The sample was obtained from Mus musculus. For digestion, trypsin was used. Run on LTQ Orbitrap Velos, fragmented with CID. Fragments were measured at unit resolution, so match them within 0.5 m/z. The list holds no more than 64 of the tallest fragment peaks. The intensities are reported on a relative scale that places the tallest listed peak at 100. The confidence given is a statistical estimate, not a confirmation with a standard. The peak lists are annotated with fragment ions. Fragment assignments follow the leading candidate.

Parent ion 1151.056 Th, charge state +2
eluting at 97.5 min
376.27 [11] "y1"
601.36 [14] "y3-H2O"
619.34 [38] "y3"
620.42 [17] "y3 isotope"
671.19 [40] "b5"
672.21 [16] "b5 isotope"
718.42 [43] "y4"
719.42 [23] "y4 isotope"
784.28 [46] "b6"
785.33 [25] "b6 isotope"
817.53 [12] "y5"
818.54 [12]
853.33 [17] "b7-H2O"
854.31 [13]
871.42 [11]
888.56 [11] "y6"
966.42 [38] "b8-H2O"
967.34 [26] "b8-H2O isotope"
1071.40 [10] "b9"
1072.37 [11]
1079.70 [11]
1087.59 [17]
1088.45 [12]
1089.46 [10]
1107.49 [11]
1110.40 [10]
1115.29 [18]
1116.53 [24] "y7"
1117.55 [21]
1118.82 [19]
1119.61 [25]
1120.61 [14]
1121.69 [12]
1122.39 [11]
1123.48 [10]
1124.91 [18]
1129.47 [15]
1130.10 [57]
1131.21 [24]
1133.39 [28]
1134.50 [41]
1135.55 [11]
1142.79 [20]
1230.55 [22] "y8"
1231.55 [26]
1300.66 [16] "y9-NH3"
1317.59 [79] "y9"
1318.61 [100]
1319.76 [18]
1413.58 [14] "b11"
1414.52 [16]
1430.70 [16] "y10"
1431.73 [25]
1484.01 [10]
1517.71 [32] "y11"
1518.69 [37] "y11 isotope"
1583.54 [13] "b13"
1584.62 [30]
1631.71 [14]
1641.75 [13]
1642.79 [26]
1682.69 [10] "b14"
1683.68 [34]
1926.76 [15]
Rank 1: C(+125.05)PTDELSLSNC(+125.05)AVVNEK(+229.16)
Confidence: 99%
Could also be: nothing close
Matched intensity: 45% | Bonds covered: 11 of 16 | Protein match: Vesicle-fusing ATPase (Nsf, P46460) | Protein's organism: Mus musculus | Precursor neutral mass: 2300.097 Da | Order taken from the database: C1-E5, N15-E16